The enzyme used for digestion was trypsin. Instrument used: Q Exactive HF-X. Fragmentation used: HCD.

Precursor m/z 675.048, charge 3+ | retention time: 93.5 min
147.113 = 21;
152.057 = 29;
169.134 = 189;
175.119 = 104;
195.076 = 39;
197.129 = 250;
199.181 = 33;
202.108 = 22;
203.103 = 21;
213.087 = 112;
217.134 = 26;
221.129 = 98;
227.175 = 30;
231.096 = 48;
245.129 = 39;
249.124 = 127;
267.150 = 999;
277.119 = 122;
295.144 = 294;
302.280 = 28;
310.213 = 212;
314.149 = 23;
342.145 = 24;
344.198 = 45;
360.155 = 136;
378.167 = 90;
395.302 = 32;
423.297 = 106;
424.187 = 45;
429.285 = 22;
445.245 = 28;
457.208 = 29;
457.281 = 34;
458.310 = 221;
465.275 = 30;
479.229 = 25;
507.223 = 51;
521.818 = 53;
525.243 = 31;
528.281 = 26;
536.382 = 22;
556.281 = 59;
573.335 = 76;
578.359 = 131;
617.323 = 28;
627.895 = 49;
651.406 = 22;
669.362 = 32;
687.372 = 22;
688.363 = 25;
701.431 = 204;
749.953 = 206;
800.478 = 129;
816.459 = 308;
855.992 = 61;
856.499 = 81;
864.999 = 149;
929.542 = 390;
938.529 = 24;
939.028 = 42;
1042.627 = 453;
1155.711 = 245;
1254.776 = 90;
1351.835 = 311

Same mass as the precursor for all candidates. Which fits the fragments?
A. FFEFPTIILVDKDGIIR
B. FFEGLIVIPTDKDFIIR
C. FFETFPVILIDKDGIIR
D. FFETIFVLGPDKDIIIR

C; FFETFPVILIDKDGIIR. Matched b and y ions: 12 for A, 6 for B, 20 for C and 8 for D.

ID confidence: 0.99
Marked peaks: 267.150 -> a2 | 1042.627 -> y9 | 929.542 -> y8 | 1351.835 -> y12 | 816.459 -> y7 | 295.144 -> b2 | 197.129 -> int(PV) | 1155.711 -> y10 | 458.310 -> y4 | 310.213 -> int(PVI) | 749.953 -> y13++ | 701.431 -> y6 | 169.134 -> int(PV-CO) | 864.999 -> y15++ | 360.155 -> int(FET-H2O) | 578.359 -> y10++ | 800.478 -> y14++ | 249.124 -> int(TF) | 277.119 -> int(FE) | 213.087 -> int(ET-H2O) | 423.297 -> int(PVIL) | 175.119 -> y1 | 221.129 -> int(TF-CO) | 378.167 -> int(FET) | 1254.776 -> y11 | 856.499 -> y15-H2O++ M+1 | 573.335 -> y5 | 855.992 -> y15-H2O++ | 521.818 -> y9++ | 507.223 -> b4-H2O | 627.895 -> y11++ | 231.096 -> int(ET) | 424.187 -> b3 | 344.198 -> int(FPV) | 939.028 -> y16++ M+1 | 245.129 -> int(FP) | 457.281 -> int(FPVI) | 199.181 -> int(IL-CO) | 465.275 -> y8++ | 227.175 -> int(IL) | 445.245 -> int(TFPV) | 217.134 -> int(FP-CO) | 938.529 -> y16++ | 536.382 -> int(PVILI) | 651.406 -> int(PVILID) | 203.103 -> int(ET-CO)